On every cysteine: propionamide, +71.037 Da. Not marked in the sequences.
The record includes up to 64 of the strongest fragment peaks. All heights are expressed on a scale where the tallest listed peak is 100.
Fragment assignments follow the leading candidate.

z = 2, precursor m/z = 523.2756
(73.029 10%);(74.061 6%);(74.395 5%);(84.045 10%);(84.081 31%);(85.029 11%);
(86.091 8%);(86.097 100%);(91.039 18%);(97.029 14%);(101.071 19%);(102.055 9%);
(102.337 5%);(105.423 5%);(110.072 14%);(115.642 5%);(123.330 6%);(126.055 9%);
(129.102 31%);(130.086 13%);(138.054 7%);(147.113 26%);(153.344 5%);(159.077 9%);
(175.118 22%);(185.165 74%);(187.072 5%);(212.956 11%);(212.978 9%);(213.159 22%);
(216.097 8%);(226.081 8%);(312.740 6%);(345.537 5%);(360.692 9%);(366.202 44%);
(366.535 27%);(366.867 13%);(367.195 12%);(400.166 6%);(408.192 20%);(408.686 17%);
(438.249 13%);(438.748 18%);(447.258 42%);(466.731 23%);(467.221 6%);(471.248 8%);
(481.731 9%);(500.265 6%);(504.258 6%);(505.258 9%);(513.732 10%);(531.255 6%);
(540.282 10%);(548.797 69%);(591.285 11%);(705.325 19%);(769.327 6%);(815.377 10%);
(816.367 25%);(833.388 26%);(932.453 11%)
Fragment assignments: y1 +K at 147.11 | y3 +GY at 367.20 | y4 +H at 504.26 | y5 +S at 591.29 | y6 +N at 705.33 | y7 +Q at 833.39 | y8 +V at 932.45 | y8 2+ at 466.73 | b2 +IV at 213.16 | y1-H2O at 129.10 | y1-NH3 at 130.09 | y7-H2O at 815.38 | y7-NH3 at 816.37 | y7-H2O 2+ at 408.19 | y7-NH3 2+ at 408.69 | a2 at 185.17 | Q-NH3 immonium at 84.05 | K-NH3 immonium at 84.08 | L/I immonium at 86.10 | Q immonium at 101.07 | H immonium at 110.07
Interpretation: IVQNSHGYK (99%)
Calculated mass: 1044.5352 Da
Mass error: +1.3 ppm
Share of listed intensity explained: 50%
Bonds covered: 7 of 8
Protein: UDP-glucose 6-dehydrogenase (UGDH, P12378)
Position in protein: 116-124
Species: Bos taurus
Residues whose order the peaks leave open: G7-Y8

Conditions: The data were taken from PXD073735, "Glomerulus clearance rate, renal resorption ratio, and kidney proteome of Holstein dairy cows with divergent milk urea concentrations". Sample source (organism): Bos taurus. Experimental condition: strain: German Holstein; material: kidney cortex and medulla; medium: total mixed ration, 15% crude protein. Peptides were produced with trypsin as the protease. The mass spectrometer was Q Exactive HF.